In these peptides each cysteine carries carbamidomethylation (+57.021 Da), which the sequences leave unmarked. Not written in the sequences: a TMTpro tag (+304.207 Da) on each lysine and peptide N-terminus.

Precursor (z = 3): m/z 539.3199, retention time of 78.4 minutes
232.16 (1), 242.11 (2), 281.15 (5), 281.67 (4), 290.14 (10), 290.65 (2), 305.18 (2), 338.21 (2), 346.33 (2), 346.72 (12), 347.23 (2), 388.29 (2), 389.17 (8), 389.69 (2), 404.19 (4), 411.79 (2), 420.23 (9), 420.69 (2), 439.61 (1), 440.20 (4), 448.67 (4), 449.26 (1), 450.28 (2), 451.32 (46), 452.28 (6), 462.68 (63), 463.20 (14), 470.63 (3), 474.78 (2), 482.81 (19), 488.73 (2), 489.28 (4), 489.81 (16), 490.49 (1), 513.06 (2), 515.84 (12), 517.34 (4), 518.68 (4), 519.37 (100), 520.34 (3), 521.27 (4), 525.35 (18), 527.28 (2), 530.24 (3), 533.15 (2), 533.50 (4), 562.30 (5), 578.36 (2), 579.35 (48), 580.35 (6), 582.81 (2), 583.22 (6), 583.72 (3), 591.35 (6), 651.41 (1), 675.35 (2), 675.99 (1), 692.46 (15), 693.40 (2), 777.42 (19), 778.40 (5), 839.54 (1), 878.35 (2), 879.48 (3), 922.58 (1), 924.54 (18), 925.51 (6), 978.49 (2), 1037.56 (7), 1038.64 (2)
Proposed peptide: ASQWFLQK
Posterior probability: 0.99
Modified residues: only the fixed ones | Molecular formula: C64[13C]14H120N14[15N]4O18 | Theoretical neutral mass: 1614.9379 Da | Mass error: -0.0 ppm | Backbone bonds with an ion: 5 of 7 | From protein: Ser/Arg-related nuclear matrix protein (KY5_5523c, A0A291QFR1) | Protein positions: 37-44 | Species: Streptomyces formicae | Stretches of unproven order: A1-Q3
Explained peaks: 519.37 b6++, 462.68 b5++, 579.35 y2, 451.32 y1, 777.42 b4, 924.54 b5, 692.46 y3, 346.72 y3++, 290.14 y2++, 420.23 y4++, 389.17 b4++, 1037.56 b6, 580.35 y2 13C, 925.51 b5 13C, 452.28 y1 13C, 591.35 b3, 562.30 y2-NH3, 778.40 b4 13C, 1038.64 b6 13C, 693.40 y3 13C, 839.54 y4

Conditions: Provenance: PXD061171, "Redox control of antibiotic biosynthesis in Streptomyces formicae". Source organism: Streptomyces formicae. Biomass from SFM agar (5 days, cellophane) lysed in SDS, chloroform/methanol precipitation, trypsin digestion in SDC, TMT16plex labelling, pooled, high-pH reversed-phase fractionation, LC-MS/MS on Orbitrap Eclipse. Conditions of this sample: material: whole-cell biomass; medium: SFM agar; time: 5 days growth. Digestion was done with trypsin. Setup: Orbitrap Eclipse, CID. Fragment tolerance: 0.5 m/z.